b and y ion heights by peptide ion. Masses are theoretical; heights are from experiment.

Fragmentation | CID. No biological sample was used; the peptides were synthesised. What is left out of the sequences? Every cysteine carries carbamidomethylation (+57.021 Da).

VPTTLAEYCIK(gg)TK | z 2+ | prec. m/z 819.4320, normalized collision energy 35
```text
- 248.160 0.03 (y2)
- 298.176 0.04 (b3)
- 399.224 0.04 (b4)
- 490.298 0.23 (y3)
- 512.308 0.15 (b5)
- 563.782 0.02 (y8++)
- 583.345 0.14 (b6)
- 603.382 0.13 (y4)
- 620.324 0.03 (y9++)
- 670.848 0.05 (y10++)
- 695.855 0.03 (b11++)
- 712.388 0.34 (b7)
- 721.371 0.12 (y11++)
- 746.379 0.05 (b12++)
- 763.413 0.46 (y5)
- 769.898 0.43 (y12++)
- 875.451 0.09 (b8)
- 926.476 0.57 (y6)
- 1035.482 0.05 (b9)
- 1055.519 0.62 (y7)
- 1126.556 1.00 (y8)
- 1148.566 0.12 (b10)
- 1239.640 0.18 (y9)
- 1340.688 0.14 (y10)
- 1390.703 0.12 (b11)
- 1441.736 0.12 (y11)
- 1491.751 0.05 (b12)
```

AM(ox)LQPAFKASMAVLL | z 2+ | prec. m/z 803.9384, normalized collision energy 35
```text
- 245.186 0.04 (y2)
- 332.164 0.06 (b3)
- 344.254 0.02 (y3)
- 415.292 0.03 (y4)
- 416.752 0.01 (y8++)
- 460.222 0.23 (b4)
- 490.286 0.03 (y9++)
- 525.804 0.02 (y10++)
- 531.276 0.03 (b10++)
- 546.332 0.02 (y5)
- 557.275 0.03 (b5)
- 574.331 0.04 (y11++)
- 596.796 0.07 (b11++)
- 628.312 0.07 (b6)
- 632.315 0.52 (b12++)
- 633.364 0.03 (y6)
- 638.360 0.03 (y12++)
- 681.849 1.00 (b13++)
- 694.902 0.05 (y13++)
- 704.401 0.06 (y7)
- 738.391 0.79 (b14++)
- 768.420 0.04 (y14++)
- 775.381 0.49 (b7)
- 832.496 0.09 (y8)
- 903.476 0.31 (b8)
- 974.513 0.06 (b9)
- 979.565 0.04 (y9)
- 1061.545 0.05 (b10)
- 1147.654 0.36 (y11)
- 1192.585 0.07 (b11)
- 1263.622 0.12 (b12)
- 1275.713 0.02 (y12)
- 1362.691 0.18 (b13)
- 1388.797 0.02 (y13)
```

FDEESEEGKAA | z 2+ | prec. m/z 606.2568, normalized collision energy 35
```text
- 263.103 0.18 (b2)
- 289.187 0.04 (y3)
- 346.208 0.20 (y4)
- 392.145 0.11 (b3)
- 475.251 0.23 (y5)
- 521.188 0.19 (b4)
- 526.214 0.10 (b9++)
- 532.723 0.12 (y10++)
- 561.733 1.00 (b10++)
- 691.326 0.36 (y7)
- 737.262 0.10 (b6)
- 820.368 0.21 (y8)
- 866.305 0.21 (b7)
- 923.326 0.09 (b8)
- 949.411 0.30 (y9)
- 1051.422 0.43 (b9)
- 1064.438 0.13 (y10)
- 1122.459 0.03 (b10)
```

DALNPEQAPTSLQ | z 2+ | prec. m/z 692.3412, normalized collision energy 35
```text
- 260.160 0.13 (y2)
- 300.155 0.18 (b3)
- 347.193 0.05 (y3)
- 414.198 0.64 (b4)
- 448.240 0.05 (y4)
- 511.251 0.13 (b5)
- 545.293 0.51 (y5)
- 616.330 0.72 (y6)
- 640.294 0.28 (b6)
- 744.389 0.13 (y7)
- 768.352 1.00 (b7)
- 839.389 0.74 (b8)
- 873.431 0.36 (y8)
- 936.442 0.10 (b9)
- 970.484 0.82 (y9)
- 1037.490 0.23 (b10)
- 1084.527 0.13 (y10)
- 1124.522 0.26 (b11)
- 1237.606 0.85 (b12)
```

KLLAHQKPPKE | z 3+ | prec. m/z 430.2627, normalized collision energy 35
```text
- 148.060 0.12 (y1)
- 276.155 0.02 (y2)
- 282.187 0.06 (b5++)
- 299.682 0.03 (y5++)
- 346.216 0.11 (b6++)
- 355.270 0.19 (b3)
- 363.711 0.08 (y6++)
- 373.208 0.02 (y3)
- 410.264 0.26 (b7++)
- 426.307 0.02 (b4)
- 458.790 0.04 (b8++)
- 467.759 0.10 (y8++)
- 470.261 0.18 (y4)
- 507.316 0.13 (b9++)
- 524.301 0.75 (y9++)
- 563.366 0.28 (b5)
- 571.364 0.41 (b10++)
- 580.843 1.00 (y10++)
- 598.356 0.06 (y5)
- 691.425 0.08 (b6)
- 726.414 0.04 (y6)
- 819.520 0.01 (b7)
```

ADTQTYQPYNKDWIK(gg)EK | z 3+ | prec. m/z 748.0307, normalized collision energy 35
```text
- 288.119 0.01 (b3)
- 409.232 0.01 (y5++)
- 517.225 0.03 (b5)
- 518.293 0.08 (y3)
- 530.793 0.03 (y7++)
- 587.814 0.03 (y8++)
- 631.377 0.07 (y4)
- 669.346 0.02 (y9++)
- 680.289 1.00 (b6)
- 713.318 0.04 (b12++)
- 717.872 0.29 (y10++)
- 781.902 0.10 (y11++)
- 806.357 0.04 (b13++)
- 808.347 0.04 (b7)
- 817.457 0.04 (y5)
- 862.899 0.01 (b14++)
- 863.433 0.25 (y12++)
- 905.400 0.03 (b8)
- 913.957 0.25 (y13++)
- 932.484 0.03 (y6)
- 977.987 0.05 (y14++)
- 983.968 0.02 (b15++)
- 1028.510 0.05 (y15++)
- 1048.490 0.02 (b16++)
- 1086.024 0.01 (y16++)
```

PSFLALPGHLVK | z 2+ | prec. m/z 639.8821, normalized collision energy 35
```text
- 246.181 0.02 (y2)
- 332.160 0.16 (b3)
- 359.265 0.03 (y3)
- 417.763 0.16 (y8++)
- 445.245 0.17 (b4)
- 460.753 0.02 (b9++)
- 496.324 0.04 (y4)
- 516.282 0.31 (b5)
- 517.295 0.11 (b10++)
- 547.840 0.14 (y10++)
- 553.346 0.05 (y5)
- 566.829 0.07 (b11++)
- 591.356 0.08 (y11++)
- 629.366 0.51 (b6)
- 650.398 1.00 (y6)
- 726.419 0.02 (b7)
- 763.482 0.48 (y7)
- 783.440 0.02 (b8)
- 834.520 0.56 (y8)
- 920.499 0.04 (b9)
- 947.604 0.13 (y9)
- 1033.583 0.07 (b10)
- 1094.672 0.08 (y10)
- 1132.651 0.13 (b11)
- 1181.704 0.02 (y11)
```

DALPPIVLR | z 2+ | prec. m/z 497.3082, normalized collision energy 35
```text
- 175.119 0.03 (y1)
- 187.071 0.07 (b2)
- 288.203 0.02 (y2)
- 300.155 0.26 (b3)
- 347.734 1.00 (y6++)
- 397.208 0.04 (b4)
- 404.276 0.13 (y7++)
- 439.795 0.02 (y8++)
- 597.408 0.02 (y5)
- 607.345 0.01 (b6)
- 694.461 0.70 (y6)
- 706.413 0.03 (b7)
- 807.545 0.02 (y7)
- 819.497 0.01 (b8)
```